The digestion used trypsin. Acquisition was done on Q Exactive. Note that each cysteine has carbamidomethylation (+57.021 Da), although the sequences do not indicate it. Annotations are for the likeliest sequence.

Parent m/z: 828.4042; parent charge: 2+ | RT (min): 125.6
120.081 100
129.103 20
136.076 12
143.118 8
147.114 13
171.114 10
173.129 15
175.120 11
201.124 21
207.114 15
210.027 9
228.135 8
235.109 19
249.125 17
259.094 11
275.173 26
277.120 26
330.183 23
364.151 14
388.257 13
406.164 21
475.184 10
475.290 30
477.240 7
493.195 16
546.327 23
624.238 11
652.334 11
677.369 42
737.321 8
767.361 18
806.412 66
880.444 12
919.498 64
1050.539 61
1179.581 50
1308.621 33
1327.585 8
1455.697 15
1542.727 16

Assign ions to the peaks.
120.081,imm(F)
129.103,y1-H2O
143.118,int LG-CO
147.114,y1
171.114,int LG
173.129,a2
201.124,b2
207.114,int SF-CO
235.109,int SF
249.125,int FE-CO
259.094,int EE
275.173,y3
277.120,int FE
330.183,b3-H2O
364.151,int SFE
388.257,y4
406.164,int FEE
475.290,y5
477.240,b4
493.195,int SFEE
546.327,y6
677.369,y7
737.321,b6
806.412,y8
919.498,y9
1050.539,y10
1179.581,y11
1308.621,y12
1455.697,y13
1542.727,y14

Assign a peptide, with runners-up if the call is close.
ISFEEMLEMASLGAK, probability 0.99

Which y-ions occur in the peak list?
y1, y3, y4, y5, y6, y7, y8, y9, y10, y11, y12, y13 and y14.

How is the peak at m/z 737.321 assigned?
Ion b6 is the peak at m/z 737.321: the first 6 residues (ISFEEM), charge 1+.